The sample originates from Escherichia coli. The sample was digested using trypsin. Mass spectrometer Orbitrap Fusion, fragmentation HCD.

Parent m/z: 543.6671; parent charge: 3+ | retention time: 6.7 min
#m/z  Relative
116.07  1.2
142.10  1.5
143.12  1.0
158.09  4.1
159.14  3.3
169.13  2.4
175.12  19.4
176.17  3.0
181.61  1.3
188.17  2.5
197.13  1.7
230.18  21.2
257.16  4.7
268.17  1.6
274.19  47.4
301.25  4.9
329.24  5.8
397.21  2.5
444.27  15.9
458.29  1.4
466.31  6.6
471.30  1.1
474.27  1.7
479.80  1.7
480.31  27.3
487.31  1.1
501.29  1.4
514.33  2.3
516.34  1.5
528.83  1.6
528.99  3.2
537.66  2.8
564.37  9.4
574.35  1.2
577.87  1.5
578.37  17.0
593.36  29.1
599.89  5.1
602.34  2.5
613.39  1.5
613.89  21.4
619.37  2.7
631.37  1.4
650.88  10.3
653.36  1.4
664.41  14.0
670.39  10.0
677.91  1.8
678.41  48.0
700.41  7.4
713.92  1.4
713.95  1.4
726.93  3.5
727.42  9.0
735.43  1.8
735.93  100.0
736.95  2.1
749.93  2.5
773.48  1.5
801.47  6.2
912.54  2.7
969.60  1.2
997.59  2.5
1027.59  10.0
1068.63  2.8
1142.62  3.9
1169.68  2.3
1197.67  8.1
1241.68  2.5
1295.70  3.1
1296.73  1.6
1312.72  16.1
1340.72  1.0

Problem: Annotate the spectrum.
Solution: y1 +R (175.12) | y2 +V (274.19) | y4 +AE (474.27) | y6 +PV (670.39) | y7^2 +K(tmt) (514.33) | y9^2 +GT (593.36) | y10^2 +D (650.88) | b1 +(tmt)-V (329.24) | b2 +D (444.27) | b3 +G (501.29) | b4 +T (602.34) | b5^2 +K(tmt) (480.31) | b6^2 +P (528.83) | b7^2 +V (578.37) | b8^2 +A (613.89) | b9^2 +E (678.41) | y1-NH3 (158.09) | y2-NH3 (257.16) | y6-NH3 (653.36) | b5-H2O^2 (471.30) | a1 (301.25) | a4 (574.35) | precursor-H2O^3 (537.66) | internal PV-CO (169.13) | internal PV (197.13) | internal GTK(tmt) (516.34) | internal DGTK(tmt) (631.37)

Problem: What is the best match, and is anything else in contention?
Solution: (tmt)-VDGTK(tmt)PVAEVR (99%)

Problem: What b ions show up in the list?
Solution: b1, b2, b3, b4, b5, b6, b7, b8 and b9.